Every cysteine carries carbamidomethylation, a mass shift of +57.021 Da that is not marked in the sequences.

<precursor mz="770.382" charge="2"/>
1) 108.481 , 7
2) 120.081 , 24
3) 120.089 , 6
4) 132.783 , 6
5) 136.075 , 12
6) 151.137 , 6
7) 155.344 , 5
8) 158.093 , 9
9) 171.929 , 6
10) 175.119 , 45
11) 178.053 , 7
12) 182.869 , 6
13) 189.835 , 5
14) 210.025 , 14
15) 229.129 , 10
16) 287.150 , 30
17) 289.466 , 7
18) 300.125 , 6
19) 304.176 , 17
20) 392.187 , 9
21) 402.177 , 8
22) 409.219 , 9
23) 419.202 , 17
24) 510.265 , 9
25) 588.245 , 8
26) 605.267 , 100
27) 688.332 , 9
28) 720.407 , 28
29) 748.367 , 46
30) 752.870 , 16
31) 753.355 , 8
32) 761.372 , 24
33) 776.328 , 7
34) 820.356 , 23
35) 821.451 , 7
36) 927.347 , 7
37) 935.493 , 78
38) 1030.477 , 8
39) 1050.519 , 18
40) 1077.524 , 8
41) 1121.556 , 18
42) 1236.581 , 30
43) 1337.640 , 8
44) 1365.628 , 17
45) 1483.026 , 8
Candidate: FRDADNTPLTYAR [99%]
Mods: none
Molecular formula: C67H102N20O22
Calculated mass: 1538.7478 Da
Matched intensity: 70%
Protein match: Uncharacterized protein (C3747_14g205, A0A2V2V5T3)
Location: 51-63
Organism: Trypanosoma cruzi
Labelled peaks:
y1: 175.119
y3: 409.219
y4: 510.265
y6: 720.407
y7: 821.451
y8: 935.493
y9: 1050.519
y10: 1121.556
y11: 1236.581
b2: 304.176
b3: 419.202
b5: 605.267
b7: 820.356
y1-NH3: 158.093
y2-NH3: 229.129
y12-NH3^2: 688.332
b2-NH3: 287.150
b3-NH3: 402.177
b5-NH3: 588.245
prec-H2O^2: 761.372
imm(F): 120.081
imm(Y): 136.075

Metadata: Species listed for the study: Leishmania tarentolae and Trypanosoma cruzi cruzi. The peptides come from proteins digested with trypsin. The instrument in this experiment was Q Exactive.